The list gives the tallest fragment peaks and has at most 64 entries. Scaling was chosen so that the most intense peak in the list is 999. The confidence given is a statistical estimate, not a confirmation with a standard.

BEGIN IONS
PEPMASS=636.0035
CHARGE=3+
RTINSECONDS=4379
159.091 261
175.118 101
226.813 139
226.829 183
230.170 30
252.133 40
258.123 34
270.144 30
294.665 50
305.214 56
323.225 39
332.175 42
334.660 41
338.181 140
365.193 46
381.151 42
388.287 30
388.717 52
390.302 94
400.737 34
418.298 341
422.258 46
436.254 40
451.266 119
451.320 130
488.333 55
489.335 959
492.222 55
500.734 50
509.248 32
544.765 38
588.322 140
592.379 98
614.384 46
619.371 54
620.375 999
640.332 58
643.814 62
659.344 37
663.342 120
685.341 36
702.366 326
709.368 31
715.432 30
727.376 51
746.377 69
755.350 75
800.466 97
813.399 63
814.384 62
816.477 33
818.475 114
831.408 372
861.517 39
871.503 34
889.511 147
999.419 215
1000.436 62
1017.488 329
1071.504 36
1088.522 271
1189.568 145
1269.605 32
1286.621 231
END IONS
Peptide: (tmtpro)-IAMPTAWENHIYR [near certain, 99%]
Formula: C81[13C]7H133N21[15N]2O22S | Bonds covered: 12 of 12 | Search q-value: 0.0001 | Protein match: Putative phosphatidate cytidiltransferase (Bd2894, Q6MJ89) | Position in protein: 12-24 | Residues the ladder does not order: none
Fragment matches: 620.38 b3, 489.34 b2, 831.41 y6, 418.30 b1, 1017.49 y7, 702.37 y5, 1088.52 y8, 159.09 imm(W), 1286.62 y10, 889.51 b6, 1189.57 y9, 588.32 y4, 338.18 y2, 451.27 y3, 818.48 b5, 175.12 y1, 592.38 a3, 800.47 b5-H2O, 390.30 a1, 813.40 y6-H2O, 814.38 y6-NH3, 643.81 y10++, 305.21 intact tag, 294.67 y4++, 500.73 y7-NH3++, 365.19 internal-NHI, 381.15 internal-ENH, 252.13 internal-PTA-H2O, 861.52 a6, 544.77 y8++, 1071.50 y8-NH3, 685.34 y5-NH3, 871.50 b6-H2O, 258.12 internal-AW, 509.25 y7++, 1269.61 y10-NH3, 270.14 internal-PTA

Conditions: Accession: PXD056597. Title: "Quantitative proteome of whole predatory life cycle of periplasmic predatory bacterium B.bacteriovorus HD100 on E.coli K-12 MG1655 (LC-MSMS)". Sample from Bdellovibrio bacteriovorus HD100. Experimental condition: strain: HD100 and K-12 MG1655; material: cell pellet; genotype: wild type; medium: Ca/HEPES buffer. Proteolysis was carried out with trypsin. The experiment used Orbitrap Fusion Lumos as its mass spectrometer.